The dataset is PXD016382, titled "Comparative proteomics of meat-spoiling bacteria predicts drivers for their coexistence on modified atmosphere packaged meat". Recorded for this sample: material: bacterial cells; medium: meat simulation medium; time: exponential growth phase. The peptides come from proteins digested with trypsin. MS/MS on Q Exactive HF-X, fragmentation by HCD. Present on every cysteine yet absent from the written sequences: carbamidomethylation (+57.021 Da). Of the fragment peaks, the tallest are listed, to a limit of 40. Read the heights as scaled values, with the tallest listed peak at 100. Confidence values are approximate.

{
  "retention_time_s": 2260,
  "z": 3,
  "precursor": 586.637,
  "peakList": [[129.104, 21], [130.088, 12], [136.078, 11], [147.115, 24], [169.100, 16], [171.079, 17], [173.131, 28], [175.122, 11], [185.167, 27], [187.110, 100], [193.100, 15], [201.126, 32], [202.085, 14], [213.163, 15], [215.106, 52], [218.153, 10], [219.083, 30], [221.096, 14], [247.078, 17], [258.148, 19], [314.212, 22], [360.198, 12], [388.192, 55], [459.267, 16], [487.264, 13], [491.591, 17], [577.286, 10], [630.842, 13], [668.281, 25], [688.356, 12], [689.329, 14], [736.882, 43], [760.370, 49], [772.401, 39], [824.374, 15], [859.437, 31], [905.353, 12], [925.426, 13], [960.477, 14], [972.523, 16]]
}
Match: DVAPDSGHKYVEALEK
Posterior probability: 0.90
Lower-ranked matches: none in contention
Elemental formula: C77H120N20O27; Intensity explained: 39%; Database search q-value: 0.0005; Protein: 2,3-bisphosphoglycerate-independent phosphoglycerate mutase (gpmI, A0AAW9K1F3); Residues: 154-169; Observed mass: 1756.889 Da; Stretches of unproven order: D1-V2, S6-E15
Peak assignments: y1 147.12; y11(2+) 630.84; y12(2+) 688.36; y13(2+) 736.88; y13(3+) 491.59; y14(2+) 772.40; b2 215.11; y1-H2O 129.10; y1-NH3 130.09; a2 187.11; a3 258.15; immonium Y 136.08
Apparently also in the isolation window: SIIVAQEAADR, 2+, precursor 586.83. Ions: y1 175.12; b2 201.13; b3 314.21; y6 689.33; y7 760.37; y8 859.44; y9 972.52